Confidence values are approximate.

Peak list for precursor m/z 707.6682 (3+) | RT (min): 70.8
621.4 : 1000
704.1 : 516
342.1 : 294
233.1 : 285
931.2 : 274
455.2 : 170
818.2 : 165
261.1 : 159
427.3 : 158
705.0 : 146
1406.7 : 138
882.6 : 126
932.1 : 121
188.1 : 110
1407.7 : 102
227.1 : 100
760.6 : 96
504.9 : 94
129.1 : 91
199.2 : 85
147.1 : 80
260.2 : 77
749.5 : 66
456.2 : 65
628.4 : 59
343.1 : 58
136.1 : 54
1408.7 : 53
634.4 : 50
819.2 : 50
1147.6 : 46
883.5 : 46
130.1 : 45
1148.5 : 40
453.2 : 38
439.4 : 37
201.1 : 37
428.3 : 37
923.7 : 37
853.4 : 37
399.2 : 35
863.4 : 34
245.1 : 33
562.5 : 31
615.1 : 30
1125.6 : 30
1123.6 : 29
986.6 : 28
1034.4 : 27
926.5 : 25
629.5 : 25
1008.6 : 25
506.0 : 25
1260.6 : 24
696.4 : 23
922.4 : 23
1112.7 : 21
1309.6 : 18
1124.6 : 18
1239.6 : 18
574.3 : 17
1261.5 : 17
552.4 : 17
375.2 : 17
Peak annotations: 129.1 y1-H2O, 147.1 y1, 233.1 a2, 260.2 y2, 261.1 b2, 439.4 y7(2+), 504.9 y8(2+), 562.5 y9(2+), 621.4 y16(3+), 634.4 y5, 704.1 y12(2+), 749.5 y6, 760.6 y13(2+), 818.2 y14(2+) or b14(2+), 882.6 y15(2+), 931.2 y16(2+) or b16(2+), 986.6 y17-H2O(2+), 1008.6 y8, 1123.6 y9, 1124.6 y9 iso1, 1309.6 y11, 1406.7 y12, 1407.7 y12 iso1
Candidate peptides:
1. MEPEDIPADDMKDFNIIK: 99%
Modifications: none
Elemental formula: C92H145N21O32S2
Matched intensity: 60%
Bond coverage: 12 of 17
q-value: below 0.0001
From protein: Zinc finger and BTB domain-containing protein 1 (Zbtb1, Q91VL9)
Location: 329-346
Order taken from the database: M1-E2, E4-D5, A8-D9, F14-I16

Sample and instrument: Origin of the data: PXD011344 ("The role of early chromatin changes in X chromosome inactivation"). Taxonomy: Mus musculus. The sample: strain: TX1072 female embryonic stem cell line or derived clone; material: embryonic stem cell nuclear extract; extract: anti-FLAG immunoprecipitation, on-bead digest. Digested with trypsin. Instrument: Orbitrap Fusion; fragmentation: HCD. Fragment tolerance: 0.5 m/z.